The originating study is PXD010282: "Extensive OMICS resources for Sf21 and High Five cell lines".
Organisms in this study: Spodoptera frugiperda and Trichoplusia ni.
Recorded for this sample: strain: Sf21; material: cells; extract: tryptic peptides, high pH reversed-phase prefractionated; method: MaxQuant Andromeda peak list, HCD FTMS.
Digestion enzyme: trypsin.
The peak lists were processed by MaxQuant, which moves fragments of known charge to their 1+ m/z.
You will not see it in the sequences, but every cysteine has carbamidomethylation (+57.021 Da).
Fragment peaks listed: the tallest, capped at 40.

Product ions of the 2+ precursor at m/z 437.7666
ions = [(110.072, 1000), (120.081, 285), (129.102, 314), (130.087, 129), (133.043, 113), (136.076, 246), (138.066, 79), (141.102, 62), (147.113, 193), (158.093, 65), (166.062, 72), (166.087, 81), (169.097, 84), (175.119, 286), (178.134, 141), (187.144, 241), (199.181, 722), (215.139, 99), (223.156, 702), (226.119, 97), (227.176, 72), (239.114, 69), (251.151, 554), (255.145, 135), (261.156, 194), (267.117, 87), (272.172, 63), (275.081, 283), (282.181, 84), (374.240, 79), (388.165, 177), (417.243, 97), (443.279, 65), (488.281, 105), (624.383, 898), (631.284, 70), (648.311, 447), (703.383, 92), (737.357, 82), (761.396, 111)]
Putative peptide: HLPALAPR
Confidence: probable
Close rivals: n/a
Precursor mass error: +0.2 ppm; Explained intensity: 45%; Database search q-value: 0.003
Interpreted peaks:
- imm(H), 110.07
- PA-CO internal, 141.10
- y1-NH3, 158.09
- PA internal, 169.10
- y1, 175.12
- a2, 223.16
- b2, 251.15
- y2-NH3, 255.15
- y2, 272.17
- LPA internal, 282.18
- y6, 624.38